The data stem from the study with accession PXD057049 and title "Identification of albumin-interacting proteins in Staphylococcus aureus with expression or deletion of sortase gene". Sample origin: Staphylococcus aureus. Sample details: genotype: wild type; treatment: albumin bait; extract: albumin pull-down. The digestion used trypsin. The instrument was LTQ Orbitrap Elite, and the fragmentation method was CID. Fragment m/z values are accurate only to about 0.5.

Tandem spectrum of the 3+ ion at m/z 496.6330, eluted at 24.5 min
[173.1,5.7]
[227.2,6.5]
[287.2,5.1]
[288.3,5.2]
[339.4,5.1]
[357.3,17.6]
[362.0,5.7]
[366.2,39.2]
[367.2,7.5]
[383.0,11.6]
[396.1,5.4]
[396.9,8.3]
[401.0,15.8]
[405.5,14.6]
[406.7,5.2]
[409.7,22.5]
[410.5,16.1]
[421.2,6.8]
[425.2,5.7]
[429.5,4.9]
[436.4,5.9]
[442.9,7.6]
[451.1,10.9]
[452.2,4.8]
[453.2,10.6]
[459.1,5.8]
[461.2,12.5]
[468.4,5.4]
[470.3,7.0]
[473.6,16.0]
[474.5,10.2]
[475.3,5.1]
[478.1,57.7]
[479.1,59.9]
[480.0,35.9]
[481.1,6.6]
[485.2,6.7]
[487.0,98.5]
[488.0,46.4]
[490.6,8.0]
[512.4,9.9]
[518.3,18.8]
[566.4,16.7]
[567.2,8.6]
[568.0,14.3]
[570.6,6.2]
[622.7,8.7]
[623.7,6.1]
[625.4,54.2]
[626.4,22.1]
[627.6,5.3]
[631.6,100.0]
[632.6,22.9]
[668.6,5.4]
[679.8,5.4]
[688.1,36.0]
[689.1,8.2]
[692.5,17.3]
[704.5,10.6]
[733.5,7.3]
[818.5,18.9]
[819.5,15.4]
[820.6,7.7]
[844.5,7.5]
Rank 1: IIKDVVKGYDLPK
Reliability: near certain, 99%
Modifications: none; Intensity explained: 20%; Cleavages seen: 6 of 12; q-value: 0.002; Observed mass: 1486.877 Da
Fragment annotation: y11^2 631.6, y12^2 688.1, y3 357.3, y6 692.5, b10^2 566.4, b4-17 or y12-18^3 453.2, b4 470.3, b6 668.6